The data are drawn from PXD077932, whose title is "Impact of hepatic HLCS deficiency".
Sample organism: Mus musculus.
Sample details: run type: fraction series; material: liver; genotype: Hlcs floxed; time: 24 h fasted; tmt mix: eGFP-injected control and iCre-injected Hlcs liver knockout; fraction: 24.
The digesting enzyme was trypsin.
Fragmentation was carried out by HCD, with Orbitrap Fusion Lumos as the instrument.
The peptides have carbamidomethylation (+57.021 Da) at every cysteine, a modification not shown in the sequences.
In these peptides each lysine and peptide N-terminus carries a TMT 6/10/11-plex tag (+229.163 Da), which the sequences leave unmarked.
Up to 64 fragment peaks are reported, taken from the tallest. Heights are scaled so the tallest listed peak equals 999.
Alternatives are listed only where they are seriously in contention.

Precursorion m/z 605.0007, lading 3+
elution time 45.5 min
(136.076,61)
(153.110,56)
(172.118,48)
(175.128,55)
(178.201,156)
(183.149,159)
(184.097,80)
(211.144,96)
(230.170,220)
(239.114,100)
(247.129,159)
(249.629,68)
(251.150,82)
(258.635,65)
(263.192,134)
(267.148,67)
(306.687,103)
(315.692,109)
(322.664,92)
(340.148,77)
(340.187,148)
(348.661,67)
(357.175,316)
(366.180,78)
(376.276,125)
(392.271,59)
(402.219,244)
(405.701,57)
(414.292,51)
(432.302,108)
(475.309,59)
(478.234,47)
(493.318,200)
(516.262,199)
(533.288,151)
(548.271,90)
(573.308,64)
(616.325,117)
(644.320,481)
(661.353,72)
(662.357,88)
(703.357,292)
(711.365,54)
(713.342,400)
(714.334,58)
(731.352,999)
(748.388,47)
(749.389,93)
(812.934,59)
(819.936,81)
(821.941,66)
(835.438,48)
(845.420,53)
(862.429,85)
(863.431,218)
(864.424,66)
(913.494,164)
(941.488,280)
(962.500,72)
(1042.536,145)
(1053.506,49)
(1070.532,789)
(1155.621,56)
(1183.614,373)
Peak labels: none made
Proposed peptide: no reliable match
Observed mass: 1811.980 Da